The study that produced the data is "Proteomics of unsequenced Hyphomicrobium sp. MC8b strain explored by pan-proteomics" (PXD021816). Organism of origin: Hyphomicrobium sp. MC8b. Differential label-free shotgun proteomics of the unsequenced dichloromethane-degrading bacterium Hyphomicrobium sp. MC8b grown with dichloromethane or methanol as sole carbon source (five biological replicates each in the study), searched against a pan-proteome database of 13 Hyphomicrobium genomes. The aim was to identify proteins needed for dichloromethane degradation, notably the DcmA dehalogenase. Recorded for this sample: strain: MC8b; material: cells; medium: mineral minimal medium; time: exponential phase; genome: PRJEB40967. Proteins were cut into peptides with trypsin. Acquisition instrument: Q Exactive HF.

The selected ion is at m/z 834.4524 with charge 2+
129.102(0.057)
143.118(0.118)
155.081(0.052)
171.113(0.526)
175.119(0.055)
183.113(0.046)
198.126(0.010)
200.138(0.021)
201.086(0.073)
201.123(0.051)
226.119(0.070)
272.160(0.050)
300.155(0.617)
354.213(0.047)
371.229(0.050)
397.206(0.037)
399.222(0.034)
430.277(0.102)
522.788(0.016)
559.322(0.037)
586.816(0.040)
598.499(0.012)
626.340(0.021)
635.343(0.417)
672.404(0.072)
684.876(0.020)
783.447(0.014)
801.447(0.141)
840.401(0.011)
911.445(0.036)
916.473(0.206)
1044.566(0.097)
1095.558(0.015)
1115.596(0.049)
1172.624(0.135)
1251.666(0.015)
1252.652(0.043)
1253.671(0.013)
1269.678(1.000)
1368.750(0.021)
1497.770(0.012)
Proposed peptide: VAEVPGAKDELEALAR [firm]
Modified residues: none | Matched intensity: 94% | Neutral mass: 1666.890 Da | Residues whose order the peaks leave open: V1-A2, A13-A15
Identified fragments: 143.118 [a_2] | 155.081 [internal PG] | 171.113 [b_2] | 175.119 [y_1] | 200.138 [internal AK] | 201.086 [internal AE] | 226.119 [internal PGA] | 272.160 [a_3] | 300.155 [b_3] | 354.213 [internal PGAK] | 371.229 [a_4] | 397.206 [internal AEVP] | 399.222 [b_4] | 430.277 [y_4] | 522.788 [y_9²⁺] | 559.322 [y_5] | 586.816 [y_11²⁺] | 626.340 [y_12-H2O²⁺] | 635.343 [y_12²⁺] | 672.404 [y_6] | 684.876 [y_13²⁺] | 801.447 [y_7] | 916.473 [y_8] | 1044.566 [y_9] | 1115.596 [y_10] | 1172.624 [y_11] | 1251.666 [y_12-H2O] | 1252.652 [y_12-NH3] | 1269.678 [y_12] | 1368.750 [y_13]